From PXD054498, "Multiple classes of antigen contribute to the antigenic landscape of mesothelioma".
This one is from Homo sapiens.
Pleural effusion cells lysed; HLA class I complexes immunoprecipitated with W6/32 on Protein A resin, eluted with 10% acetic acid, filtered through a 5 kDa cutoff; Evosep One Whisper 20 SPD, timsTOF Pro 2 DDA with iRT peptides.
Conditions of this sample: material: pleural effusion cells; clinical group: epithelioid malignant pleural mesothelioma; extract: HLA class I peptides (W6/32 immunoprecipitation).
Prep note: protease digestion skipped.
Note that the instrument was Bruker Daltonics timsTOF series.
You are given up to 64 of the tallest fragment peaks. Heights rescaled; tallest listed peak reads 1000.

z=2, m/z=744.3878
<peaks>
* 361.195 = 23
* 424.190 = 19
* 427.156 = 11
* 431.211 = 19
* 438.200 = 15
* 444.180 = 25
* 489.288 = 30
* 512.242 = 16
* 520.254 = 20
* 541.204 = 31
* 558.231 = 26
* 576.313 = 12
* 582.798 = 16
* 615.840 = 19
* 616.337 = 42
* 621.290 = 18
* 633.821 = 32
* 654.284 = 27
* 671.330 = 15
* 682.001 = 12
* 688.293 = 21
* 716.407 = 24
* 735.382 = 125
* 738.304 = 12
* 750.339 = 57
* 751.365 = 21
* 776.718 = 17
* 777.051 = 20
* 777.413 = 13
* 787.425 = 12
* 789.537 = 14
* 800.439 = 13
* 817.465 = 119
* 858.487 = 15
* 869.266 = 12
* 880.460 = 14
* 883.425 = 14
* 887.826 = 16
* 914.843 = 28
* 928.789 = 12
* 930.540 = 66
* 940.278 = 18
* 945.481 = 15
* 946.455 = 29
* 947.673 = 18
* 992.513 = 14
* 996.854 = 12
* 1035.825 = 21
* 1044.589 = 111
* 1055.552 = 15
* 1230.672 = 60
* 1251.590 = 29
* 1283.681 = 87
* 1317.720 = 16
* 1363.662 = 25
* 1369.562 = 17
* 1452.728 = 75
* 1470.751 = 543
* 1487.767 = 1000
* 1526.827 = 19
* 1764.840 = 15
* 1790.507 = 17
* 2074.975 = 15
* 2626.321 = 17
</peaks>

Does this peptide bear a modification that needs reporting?
No modifications to list.

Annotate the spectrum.
* 361.195 = y2 +RW
* 489.288 = y3 +K
* 716.407 = y5 +NI
* 817.465 = y6 +T
* 930.540 = y7 +L
* 1044.589 = y8 +N
* 1230.672 = y9 +W
* 615.840 = y9^2
* 444.180 = b3 +QEW
* 558.231 = b4 +N
* 671.330 = b5 +L
* 1283.681 = b10
* 800.439 = y6-NH3
* 427.156 = b3-NH3
* 541.204 = b4-NH3
* 654.284 = b5-NH3
* 633.821 = b10-NH3^2
* 735.382 = precursor-H2O^2
* 1487.767 = precursor

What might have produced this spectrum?
QEWNLTNIKRW
Estimated probability: 99%

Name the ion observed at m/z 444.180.
The ion b3 gives the peak at m/z 444.180; it corresponds to the first 3 residues (QEW), charge 1+.

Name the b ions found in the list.
b3, b4, b5 and b10.

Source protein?
Talin-1 (TLN1, Q9Y490), residues 349 to 359.

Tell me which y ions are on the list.
y2, y3, y5, y6, y7, y8 and y9.